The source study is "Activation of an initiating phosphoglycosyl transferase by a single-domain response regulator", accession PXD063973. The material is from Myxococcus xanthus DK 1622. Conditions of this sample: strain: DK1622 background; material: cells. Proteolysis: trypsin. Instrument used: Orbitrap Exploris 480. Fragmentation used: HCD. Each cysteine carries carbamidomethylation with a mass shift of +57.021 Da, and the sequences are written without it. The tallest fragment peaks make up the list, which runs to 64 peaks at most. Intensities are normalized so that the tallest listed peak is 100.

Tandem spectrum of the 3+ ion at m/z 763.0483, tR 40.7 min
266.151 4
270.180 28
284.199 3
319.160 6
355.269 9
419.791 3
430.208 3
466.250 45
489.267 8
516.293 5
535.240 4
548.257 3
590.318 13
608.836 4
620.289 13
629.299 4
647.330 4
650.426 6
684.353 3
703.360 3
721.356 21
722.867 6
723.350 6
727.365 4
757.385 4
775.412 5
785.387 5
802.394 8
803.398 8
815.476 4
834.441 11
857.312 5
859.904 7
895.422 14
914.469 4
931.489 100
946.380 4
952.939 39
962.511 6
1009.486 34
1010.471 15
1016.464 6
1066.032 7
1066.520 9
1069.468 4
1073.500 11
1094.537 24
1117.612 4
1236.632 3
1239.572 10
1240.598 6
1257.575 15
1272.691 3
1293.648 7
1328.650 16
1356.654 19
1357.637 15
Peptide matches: none found